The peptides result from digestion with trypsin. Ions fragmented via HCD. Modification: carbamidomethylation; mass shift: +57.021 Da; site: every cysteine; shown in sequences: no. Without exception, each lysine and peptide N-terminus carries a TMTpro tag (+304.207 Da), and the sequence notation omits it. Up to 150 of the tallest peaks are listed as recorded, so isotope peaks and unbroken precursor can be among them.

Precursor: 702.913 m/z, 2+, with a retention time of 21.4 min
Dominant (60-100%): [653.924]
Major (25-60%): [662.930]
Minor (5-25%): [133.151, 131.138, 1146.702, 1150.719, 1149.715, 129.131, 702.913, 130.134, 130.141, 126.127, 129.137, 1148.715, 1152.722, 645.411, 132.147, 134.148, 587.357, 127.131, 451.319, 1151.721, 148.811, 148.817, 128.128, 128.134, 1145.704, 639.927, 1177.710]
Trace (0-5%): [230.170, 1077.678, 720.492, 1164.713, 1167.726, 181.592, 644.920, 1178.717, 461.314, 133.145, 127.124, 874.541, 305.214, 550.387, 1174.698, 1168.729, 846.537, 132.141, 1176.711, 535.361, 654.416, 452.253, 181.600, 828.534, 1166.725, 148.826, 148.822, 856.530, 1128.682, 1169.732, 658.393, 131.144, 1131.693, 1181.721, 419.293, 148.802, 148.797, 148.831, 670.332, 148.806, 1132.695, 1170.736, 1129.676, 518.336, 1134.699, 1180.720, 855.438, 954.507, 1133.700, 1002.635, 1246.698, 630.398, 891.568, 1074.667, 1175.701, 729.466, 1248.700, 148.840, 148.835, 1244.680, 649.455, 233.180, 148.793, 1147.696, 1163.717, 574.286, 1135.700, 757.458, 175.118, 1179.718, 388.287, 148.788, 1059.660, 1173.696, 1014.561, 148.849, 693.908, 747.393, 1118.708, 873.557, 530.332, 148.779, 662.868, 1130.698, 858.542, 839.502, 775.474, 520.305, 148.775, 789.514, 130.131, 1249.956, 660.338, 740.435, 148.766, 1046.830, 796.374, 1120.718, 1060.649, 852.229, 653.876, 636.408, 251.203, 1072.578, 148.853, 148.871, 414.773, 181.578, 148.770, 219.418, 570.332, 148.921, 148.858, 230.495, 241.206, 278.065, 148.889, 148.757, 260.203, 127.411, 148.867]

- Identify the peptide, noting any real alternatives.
  RGS(+79.97)AVVK
Assignment confidence: secure, 99%

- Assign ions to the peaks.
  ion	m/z
reporter ion	126.127
reporter ion	127.124
reporter ion	127.131
reporter ion	128.128
reporter ion	128.134
reporter ion	129.131
reporter ion	129.137
reporter ion	130.131
reporter ion	130.134
reporter ion	130.141
reporter ion	131.138
reporter ion	131.144
reporter ion	132.141
reporter ion	132.147
reporter ion	133.145
reporter ion	133.151
reporter ion	134.148
tag ion	305.214
y1	451.319
b1	461.314
b2	518.336
y2	550.387
b3-98	587.357
y3	649.455
p-98^2	653.924
b4-98	658.393
p-18^2	693.908
p^2	702.913
y4	720.492
b5-98	757.458
y5-98	789.514
y6-98	846.537
b5	855.438
b6-98	856.530
b6	954.507

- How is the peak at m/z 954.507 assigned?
  Assignment for m/z 954.507: b6, i.e. the first 6 residues (RGSAVV), charge 1+.

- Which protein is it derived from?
  Potassium voltage-gated channel subfamily KQT member 1 (Kcnq1, P97414), residues 25 to 31.

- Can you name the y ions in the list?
  y1, y2, y3 and y4.